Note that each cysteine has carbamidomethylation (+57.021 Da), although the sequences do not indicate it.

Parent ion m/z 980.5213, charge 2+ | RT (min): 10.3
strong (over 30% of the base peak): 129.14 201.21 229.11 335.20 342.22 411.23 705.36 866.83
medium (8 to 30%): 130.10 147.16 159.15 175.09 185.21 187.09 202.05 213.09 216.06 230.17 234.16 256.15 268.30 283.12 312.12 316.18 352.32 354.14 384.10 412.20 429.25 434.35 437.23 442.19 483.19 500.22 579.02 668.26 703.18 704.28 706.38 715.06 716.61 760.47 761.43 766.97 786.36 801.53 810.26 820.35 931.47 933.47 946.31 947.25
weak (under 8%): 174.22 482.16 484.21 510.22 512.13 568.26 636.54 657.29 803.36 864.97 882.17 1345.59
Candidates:
  VELSVSGQNLLDRDVTSK [almost certain]
PTMs: none; Calculated mass: 1959.0273 Da; Mass error: +0.4 ppm; Matched intensity: 54%; Bond coverage: 12 of 17; Observed mass: 1959.028 Da
Ion assignments:
b2	229.11
a2	201.21
b4-H2O	411.23
y1-H2O	129.14
y6	705.36
y16++	866.83
b3	342.22
y3	335.20
y2	234.16
a5	500.22
y1	147.16
y6 iso1	706.38
y4	434.35
b4	429.25
b4-H2O iso1	412.20
y17++	931.47
y7	820.35
y8	933.47
y2-H2O	216.06
y12	1345.59
y7-NH3	803.36
b5-H2O	510.22

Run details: The sample was digested using trypsin. Mass spectrometer: Orbitrap Fusion Lumos. Fragment masses are of low resolution, good to about 0.5 m/z.